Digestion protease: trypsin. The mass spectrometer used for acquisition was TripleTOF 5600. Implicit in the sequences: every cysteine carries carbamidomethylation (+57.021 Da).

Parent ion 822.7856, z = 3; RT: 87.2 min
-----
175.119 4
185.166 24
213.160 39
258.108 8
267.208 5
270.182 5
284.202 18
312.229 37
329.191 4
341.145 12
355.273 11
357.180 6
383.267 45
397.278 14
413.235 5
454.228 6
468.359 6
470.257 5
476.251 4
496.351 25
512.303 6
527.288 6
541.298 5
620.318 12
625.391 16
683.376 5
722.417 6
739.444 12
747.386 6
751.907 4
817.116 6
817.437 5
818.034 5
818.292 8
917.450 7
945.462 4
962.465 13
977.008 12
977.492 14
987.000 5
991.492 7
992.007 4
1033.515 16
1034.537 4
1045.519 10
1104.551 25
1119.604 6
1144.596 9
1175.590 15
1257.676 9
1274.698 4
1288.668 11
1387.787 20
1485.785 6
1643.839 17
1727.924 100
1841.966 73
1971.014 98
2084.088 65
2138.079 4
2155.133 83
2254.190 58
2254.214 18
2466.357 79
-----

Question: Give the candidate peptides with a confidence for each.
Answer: {"VIVAIENPQDIIVQSARPYGQR": "99%"}

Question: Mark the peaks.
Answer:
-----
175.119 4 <y1>
185.166 24 <a2>
213.160 39 <b2>
258.108 8 <n/a>
267.208 5 <n/a>
270.182 5 <n/a>
284.202 18 <n/a>
312.229 37 <b3>
329.191 4 <n/a>
341.145 12 <internal ENP>
355.273 11 <a4>
357.180 6 <internal IEN>
383.267 45 <b4>
397.278 14 <n/a>
413.235 5 <n/a>
454.228 6 <internal IENP>
468.359 6 <a5>
470.257 5 <n/a>
476.251 4 <n/a>
496.351 25 <b5>
512.303 6 <n/a>
527.288 6 <n/a>
541.298 5 <n/a>
620.318 12 <y5>
625.391 16 <b6>
683.376 5 <n/a>
722.417 6 <b7-NH3>
739.444 12 <b7>
747.386 6 <n/a>
751.907 4 <y13^2>
817.116 6 <prec-NH3^3>
817.437 5 <n/a>
818.034 5 <n/a>
818.292 8 <n/a>
917.450 7 <y8-NH3>
945.462 4 <n/a>
962.465 13 <n/a>
977.008 12 <y17-H2O^2>
977.492 14 <y17-NH3^2>
987.000 5 <n/a>
991.492 7 <n/a>
992.007 4 <n/a>
1033.515 16 <n/a>
1034.537 4 <n/a>
1045.519 10 <y9-NH3>
1104.551 25 <n/a>
1119.604 6 <n/a>
1144.596 9 <y10-NH3>
1175.590 15 <n/a>
1257.676 9 <y11-NH3>
1274.698 4 <y11>
1288.668 11 <n/a>
1387.787 20 <y12>
1485.785 6 <y13-NH3>
1643.839 17 <n/a>
1727.924 100 <y15>
1841.966 73 <y16>
1971.014 98 <y17>
2084.088 65 <y18>
2138.079 4 <y19-NH3>
2155.133 83 <y19>
2254.190 58 <y20>
2254.214 18 <n/a>
2466.357 79 <prec>
-----